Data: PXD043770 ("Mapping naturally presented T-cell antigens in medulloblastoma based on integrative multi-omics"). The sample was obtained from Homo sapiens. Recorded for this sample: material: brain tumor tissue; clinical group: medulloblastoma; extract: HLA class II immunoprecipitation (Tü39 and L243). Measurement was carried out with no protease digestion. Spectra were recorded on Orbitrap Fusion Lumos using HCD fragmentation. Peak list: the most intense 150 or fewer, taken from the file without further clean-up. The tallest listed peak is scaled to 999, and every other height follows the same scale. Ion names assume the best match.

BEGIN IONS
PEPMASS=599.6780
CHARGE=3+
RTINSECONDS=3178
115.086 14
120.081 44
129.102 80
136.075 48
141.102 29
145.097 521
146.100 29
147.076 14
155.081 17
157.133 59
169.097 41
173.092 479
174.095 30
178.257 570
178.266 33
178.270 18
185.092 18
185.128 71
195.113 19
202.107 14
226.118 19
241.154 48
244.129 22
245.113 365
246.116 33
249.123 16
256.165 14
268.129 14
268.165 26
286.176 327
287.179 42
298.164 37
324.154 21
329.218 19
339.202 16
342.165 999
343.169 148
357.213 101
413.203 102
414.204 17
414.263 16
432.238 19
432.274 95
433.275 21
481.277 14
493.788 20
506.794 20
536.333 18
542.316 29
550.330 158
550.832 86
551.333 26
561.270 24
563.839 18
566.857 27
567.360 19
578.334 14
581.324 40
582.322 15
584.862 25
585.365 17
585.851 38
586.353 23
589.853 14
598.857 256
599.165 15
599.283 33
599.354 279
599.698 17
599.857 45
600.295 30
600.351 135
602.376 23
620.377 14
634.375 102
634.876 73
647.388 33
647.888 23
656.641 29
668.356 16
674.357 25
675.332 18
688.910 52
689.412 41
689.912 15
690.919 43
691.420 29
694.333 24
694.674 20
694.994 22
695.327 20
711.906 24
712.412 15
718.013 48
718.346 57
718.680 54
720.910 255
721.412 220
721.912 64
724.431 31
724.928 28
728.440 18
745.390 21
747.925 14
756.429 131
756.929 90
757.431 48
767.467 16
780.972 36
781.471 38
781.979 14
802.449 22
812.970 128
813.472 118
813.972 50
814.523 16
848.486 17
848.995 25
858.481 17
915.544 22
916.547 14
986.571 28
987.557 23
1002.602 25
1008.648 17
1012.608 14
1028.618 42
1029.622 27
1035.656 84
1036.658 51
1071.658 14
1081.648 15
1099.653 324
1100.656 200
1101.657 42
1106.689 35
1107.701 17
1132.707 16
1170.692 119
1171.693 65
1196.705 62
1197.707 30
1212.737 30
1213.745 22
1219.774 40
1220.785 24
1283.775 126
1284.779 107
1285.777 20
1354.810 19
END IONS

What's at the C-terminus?
E = glutamate.

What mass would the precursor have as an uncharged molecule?
Subtract 1.00728 from the m/z and multiply the result by 3: 1796.012 Da.

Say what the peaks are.
* 245.113 = y2+
* 342.165 = y3+
* 413.203 = y4+
* 767.467 = y7+
* 1008.648 = y9+
* 720.910 = y13++
* 756.429 = y14++
* 812.970 = y15++
* 542.316 = y15+++
* 848.486 = y16++
* 173.092 = b2+
* 286.176 = b3+
* 357.213 = b4+
* 728.440 = b14++
* 324.154 = y3-H2O+
* 688.910 = y13-CH4SO++
* 711.906 = y13-H2O++
* 724.431 = y14-CH4SO++
* 780.972 = y15-CH4SO++
* 155.081 = b2-H2O+
* 268.165 = b3-H2O+
* 339.202 = b4-H2O+
* 145.097 = a2+
* 329.218 = a4+
* 141.102 = int(AP-CO)
* 157.133 = int(AL-CO)
* 169.097 = int(AP)
* 185.092 = int(PS)
* 185.128 = int(AL)
* 195.113 = int(PP)
* 256.165 = int(ALA)
* 561.270 = int(PSTM(+15.99)K)
* 674.357 = int(PSTM(+15.99)KI)
* 146.100 = a2+ 13C
* 174.095 = b2+ 13C
* 246.116 = y2+ 13C
* 287.179 = b3+ 13C
* 343.169 = y3+ 13C
* 414.204 = y4+ 13C
* 689.412 = y13-CH4SO++ 13C
* 689.912 = y13-CH4SO++ 13C2
* 712.412 = y13-H2O++ 13C
* 721.412 = y13++ 13C
* 721.912 = y13++ 13C2
* 724.928 = y14-CH4SO++ 13C
* 756.929 = y14++ 13C
* 757.431 = y14++ 13C2
* 781.471 = y15-CH4SO++ 13C
* 781.979 = y15-CH4SO++ 13C2
* 813.472 = y15++ 13C
* 813.972 = y15++ 13C2
* 848.995 = y16++ 13C

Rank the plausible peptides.
TALAPSTM(+15.99)KIKIIAPPE (confidence 99%)